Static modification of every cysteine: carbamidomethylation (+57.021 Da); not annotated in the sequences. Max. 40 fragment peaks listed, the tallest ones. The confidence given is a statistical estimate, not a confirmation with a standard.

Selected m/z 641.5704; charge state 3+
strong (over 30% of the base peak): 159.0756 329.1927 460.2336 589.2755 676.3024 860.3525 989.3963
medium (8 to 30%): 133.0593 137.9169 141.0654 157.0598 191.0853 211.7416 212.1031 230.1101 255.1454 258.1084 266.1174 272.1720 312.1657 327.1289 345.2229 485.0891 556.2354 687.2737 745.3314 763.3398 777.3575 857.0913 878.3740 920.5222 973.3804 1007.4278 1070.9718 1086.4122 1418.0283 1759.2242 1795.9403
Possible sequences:
#1 ASAEGAS(ph)MMEDSSEMGPR, favoured, 80%
#2 ASAEGASMMEDS(ph)SEMGPR, outside chance, 15%
Too few site-determining ions to place the modification firmly.
Observed mass: 1921.689 Da
Explained peaks (first sequence): 272.1720 is y2 +PR, 329.1927 is y3 +G, 460.2336 is y4 +M, 589.2755 is y5 +E, 676.3024 is y6 +S, 763.3398 is y7 +S, 878.3740 is y8 +D, 1007.4278 is y9 +E, 159.0756 is b2 +AS, 230.1101 is b3 +A, 255.1454 is y2-17, 312.1657 is y3-17, 745.3314 is y7-18, 860.3525 is y8-18, 989.3963 is y9-18, 141.0654 is b2-18, 212.1031 is b3-18, 556.2354 is b7-98, 687.2737 is b8-98, 258.1084 is int AEG

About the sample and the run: Taxonomy: Xenopus tropicalis. Sample conditions: material: whole embryo lysate, soluble fraction; genotype: mink1 crispant; treatment: Cas9 with mink1 sgRNA injection; time: stage 11.5. Instrument = LTQ Orbitrap Elite.